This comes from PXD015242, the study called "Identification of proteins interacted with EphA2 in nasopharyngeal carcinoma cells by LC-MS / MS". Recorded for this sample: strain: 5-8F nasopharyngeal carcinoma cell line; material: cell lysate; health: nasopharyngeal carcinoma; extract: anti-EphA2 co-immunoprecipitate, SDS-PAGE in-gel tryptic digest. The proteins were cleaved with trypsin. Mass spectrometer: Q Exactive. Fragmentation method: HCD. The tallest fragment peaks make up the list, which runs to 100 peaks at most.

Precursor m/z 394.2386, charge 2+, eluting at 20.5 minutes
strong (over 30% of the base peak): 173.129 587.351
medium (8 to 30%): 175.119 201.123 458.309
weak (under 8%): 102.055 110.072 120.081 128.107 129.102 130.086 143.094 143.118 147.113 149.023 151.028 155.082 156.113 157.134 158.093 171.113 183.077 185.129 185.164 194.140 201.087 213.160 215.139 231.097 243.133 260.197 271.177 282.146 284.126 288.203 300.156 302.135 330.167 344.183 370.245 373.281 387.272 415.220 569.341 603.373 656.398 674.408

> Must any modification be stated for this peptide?
None to report.

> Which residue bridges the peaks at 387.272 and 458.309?
Taking the difference yields 71.037, in agreement with alanine (A), residue mass 71.037.

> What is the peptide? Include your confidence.
SLEAVIR (prob. 98%)

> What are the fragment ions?
173.129 = a2 | 587.351 = y5 | 458.309 = y4 | 175.119 = y1 | 201.123 = b2 | 271.177 = y2-NH3 | 569.341 = y5-H2O | 387.272 = y3 | 288.203 = y2 | 300.156 = int(EAV) | 201.087 = int(EA) | 158.093 = y1-NH3 | 102.055 = imm E | 215.139 = int(LE-CO) | 243.133 = int(LE) | 185.164 = int(VI-CO) | 330.167 = b3 | 143.118 = int(AV-CO) | 282.146 = int(EAV-H2O) | 370.245 = y3-NH3 | 183.077 = int(EA-H2O) | 171.113 = int(AV) | 213.160 = int(VI)

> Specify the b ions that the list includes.
b2 and b3.